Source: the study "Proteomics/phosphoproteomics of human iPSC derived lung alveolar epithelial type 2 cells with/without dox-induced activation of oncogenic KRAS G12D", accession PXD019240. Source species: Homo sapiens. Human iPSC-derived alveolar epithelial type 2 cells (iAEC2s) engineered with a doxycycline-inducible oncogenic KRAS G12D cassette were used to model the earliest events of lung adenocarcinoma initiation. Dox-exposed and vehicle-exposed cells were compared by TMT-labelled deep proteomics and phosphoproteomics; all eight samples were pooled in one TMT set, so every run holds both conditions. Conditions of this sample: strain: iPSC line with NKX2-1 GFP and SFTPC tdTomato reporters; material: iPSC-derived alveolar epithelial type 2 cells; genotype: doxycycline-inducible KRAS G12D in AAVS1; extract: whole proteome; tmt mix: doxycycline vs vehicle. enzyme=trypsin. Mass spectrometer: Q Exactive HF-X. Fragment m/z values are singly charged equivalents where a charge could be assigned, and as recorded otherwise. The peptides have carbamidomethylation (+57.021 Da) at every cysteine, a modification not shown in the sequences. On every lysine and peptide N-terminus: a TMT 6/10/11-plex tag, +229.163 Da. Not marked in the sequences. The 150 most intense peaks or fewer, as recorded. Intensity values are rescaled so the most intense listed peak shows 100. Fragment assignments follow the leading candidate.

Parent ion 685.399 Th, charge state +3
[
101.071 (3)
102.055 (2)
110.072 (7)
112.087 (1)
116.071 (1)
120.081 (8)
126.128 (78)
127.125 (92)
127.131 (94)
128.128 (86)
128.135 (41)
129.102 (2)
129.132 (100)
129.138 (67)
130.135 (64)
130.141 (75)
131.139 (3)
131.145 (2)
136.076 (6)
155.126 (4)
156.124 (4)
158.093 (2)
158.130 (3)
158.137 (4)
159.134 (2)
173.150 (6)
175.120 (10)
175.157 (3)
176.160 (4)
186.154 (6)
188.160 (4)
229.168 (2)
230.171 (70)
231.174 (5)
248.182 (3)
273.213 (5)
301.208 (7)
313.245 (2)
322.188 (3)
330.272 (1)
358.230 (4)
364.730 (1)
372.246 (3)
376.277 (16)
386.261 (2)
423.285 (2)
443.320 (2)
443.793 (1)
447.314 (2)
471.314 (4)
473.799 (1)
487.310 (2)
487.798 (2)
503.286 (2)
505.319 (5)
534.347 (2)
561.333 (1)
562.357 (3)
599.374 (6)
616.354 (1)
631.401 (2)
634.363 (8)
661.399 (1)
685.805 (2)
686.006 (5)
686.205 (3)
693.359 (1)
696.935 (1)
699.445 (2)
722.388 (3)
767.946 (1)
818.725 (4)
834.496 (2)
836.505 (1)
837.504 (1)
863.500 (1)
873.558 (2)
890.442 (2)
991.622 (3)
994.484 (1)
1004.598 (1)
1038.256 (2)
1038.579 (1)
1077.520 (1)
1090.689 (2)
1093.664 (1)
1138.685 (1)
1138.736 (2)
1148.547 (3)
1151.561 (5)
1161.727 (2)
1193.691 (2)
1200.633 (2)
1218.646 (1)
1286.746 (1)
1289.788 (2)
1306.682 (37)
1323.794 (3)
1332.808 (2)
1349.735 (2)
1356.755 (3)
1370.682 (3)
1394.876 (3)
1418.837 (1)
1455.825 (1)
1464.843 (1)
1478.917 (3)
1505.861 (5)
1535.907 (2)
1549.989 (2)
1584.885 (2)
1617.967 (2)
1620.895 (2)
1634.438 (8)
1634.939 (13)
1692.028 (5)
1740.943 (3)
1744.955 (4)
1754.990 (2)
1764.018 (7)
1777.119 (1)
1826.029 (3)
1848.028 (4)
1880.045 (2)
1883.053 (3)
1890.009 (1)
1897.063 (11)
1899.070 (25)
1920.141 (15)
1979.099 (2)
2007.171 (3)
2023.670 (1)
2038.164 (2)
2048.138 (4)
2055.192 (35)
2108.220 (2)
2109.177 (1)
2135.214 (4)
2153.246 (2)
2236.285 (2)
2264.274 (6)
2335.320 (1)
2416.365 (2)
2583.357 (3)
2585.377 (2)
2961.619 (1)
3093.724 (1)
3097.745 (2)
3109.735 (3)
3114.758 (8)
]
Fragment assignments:
y1+ 376.28
y2+ 562.36
y3+ 722.39
y5+ 1193.69
y6+ 1356.76
y7+ 1455.83
b1+ 301.21
b2+ 358.23
b3+ 471.31
b4+ 599.37
b8+ 1332.81
a1+ 273.21
a3+ 443.32
Q immonium 101.07
Y immonium 136.08
cleaved tag 230.17
reporter ion 126.13
reporter ion 127.13
reporter ion 127.13
reporter ion 128.13
reporter ion 128.14
reporter ion 129.13
reporter ion 129.14
reporter ion 130.14
reporter ion 130.14
reporter ion 131.14
reporter ion 131.15
cleaved tag isotope 231.17
Possible peptides:
1. AGLQVYNKCWK (prob. 90%)
Mods: only the fixed ones
Chemical formula: C86[13C]12H155N20[15N]3O22S
Calculated monoisotopic mass: 2053.1751 Da
Explained intensity: 66%
Cleavages seen: 9 of 10
Neutral mass: 2053.175 Da
Order not fixed by the main ion series: N7-K8